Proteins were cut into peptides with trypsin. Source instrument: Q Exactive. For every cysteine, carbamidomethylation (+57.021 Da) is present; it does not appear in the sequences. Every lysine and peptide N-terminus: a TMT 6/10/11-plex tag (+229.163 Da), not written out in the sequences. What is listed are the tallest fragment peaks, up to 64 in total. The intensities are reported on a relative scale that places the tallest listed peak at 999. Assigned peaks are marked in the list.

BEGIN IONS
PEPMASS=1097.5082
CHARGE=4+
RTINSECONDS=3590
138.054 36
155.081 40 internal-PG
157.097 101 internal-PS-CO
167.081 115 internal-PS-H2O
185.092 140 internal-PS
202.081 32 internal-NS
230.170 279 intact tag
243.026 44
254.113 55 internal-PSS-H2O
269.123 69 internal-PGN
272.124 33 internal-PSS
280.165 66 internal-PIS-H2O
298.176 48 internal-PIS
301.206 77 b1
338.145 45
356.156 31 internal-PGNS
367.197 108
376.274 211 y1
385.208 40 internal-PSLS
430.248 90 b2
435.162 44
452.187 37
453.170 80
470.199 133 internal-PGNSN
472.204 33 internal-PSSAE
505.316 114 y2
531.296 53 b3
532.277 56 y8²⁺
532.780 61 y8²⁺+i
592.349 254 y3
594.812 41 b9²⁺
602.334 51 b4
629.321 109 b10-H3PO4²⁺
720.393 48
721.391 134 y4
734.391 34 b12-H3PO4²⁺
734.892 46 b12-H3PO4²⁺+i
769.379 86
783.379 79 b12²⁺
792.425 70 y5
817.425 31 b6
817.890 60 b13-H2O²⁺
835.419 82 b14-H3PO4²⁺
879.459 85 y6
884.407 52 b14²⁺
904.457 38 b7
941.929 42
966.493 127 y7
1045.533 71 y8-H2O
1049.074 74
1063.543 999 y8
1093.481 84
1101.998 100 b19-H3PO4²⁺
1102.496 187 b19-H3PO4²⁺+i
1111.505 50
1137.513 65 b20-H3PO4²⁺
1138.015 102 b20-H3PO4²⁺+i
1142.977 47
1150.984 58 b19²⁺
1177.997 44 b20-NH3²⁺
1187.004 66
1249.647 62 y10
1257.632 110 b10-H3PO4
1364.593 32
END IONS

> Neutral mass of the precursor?
4386.004 Da, the result of (m/z minus 1.00728) times 4.

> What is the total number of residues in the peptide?
Number of residues: 38.

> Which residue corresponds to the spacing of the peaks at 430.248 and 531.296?
The residue matching the gap of 101.048 is threonine (T), residue mass 101.048.

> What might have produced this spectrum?
AETASQSQRS[Phospho]PISDNSGCDAPGNSNPSLSVPSSAESEK
Probability: 0.98

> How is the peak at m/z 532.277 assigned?
The peak at m/z 532.277 belongs to y8²⁺, i.e. the last 8 residues (PSSAESEK), charge 2+.

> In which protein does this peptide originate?
Protein SCAF11 (SCAF11, Q99590), residues 329 to 366.

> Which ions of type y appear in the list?
y1, y2, y3, y4, y5, y6, y7, y8 and y10.

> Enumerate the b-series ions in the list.
b1, b2, b3, b4, b6, b7, b9, b12, b14 and b19.